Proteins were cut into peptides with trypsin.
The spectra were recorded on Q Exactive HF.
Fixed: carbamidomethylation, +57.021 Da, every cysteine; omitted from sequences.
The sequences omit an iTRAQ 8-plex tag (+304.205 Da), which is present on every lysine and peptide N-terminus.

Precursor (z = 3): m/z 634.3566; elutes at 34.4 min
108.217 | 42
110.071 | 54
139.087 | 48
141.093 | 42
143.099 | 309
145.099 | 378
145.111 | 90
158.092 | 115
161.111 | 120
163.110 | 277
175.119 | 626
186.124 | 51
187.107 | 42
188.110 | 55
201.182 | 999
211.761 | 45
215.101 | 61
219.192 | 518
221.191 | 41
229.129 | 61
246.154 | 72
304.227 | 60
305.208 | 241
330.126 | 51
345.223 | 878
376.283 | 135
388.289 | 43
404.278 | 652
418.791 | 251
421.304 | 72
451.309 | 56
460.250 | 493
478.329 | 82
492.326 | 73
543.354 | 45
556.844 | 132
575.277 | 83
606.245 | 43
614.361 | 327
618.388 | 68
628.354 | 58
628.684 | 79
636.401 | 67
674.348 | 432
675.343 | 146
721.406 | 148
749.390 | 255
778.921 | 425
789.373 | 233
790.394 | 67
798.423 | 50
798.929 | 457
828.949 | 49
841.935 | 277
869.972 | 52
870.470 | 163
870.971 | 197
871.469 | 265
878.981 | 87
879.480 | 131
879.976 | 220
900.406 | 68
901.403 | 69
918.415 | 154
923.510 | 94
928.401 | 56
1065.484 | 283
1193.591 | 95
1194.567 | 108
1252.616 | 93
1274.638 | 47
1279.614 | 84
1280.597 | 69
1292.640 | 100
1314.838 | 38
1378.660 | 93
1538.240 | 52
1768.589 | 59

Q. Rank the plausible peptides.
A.
#1 VKFEDVDDVAR - near certain

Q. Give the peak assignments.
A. 175.119 -> y1+; 246.154 -> y2+; 345.223 -> y3+; 460.250 -> y4+; 575.277 -> y5+; 674.348 -> y6+; 789.373 -> y7+; 918.415 -> y8+; 1065.484 -> y9+; 749.390 -> y10++; 404.278 -> b1+; 418.791 -> b2++; 492.326 -> b3++; 556.844 -> b4++; 614.361 -> b5++; 721.406 -> b7++; 778.921 -> b8++; 158.092 -> y1-NH3+; 229.129 -> y2-NH3+; 900.406 -> y8-H2O+; 901.403 -> y8-NH3+; 376.283 -> a1+; 628.354 -> prec-H2O+++; 628.684 -> prec-NH3+++; 187.107 -> internal-DV-CO; 215.101 -> internal-DV; 330.126 -> internal-DVD

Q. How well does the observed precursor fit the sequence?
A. The deviation from the calculated m/z of 634.3578 is -1.9 ppm.

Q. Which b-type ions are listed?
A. b1, b2, b3, b4, b5, b7 and b8.

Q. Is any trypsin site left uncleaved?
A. Number missed: 1, directly after K2.

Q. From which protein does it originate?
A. Hemocyanin (A0A1Y0DT76), residues 289 to 299 (other genes whose proteins hold it: 4).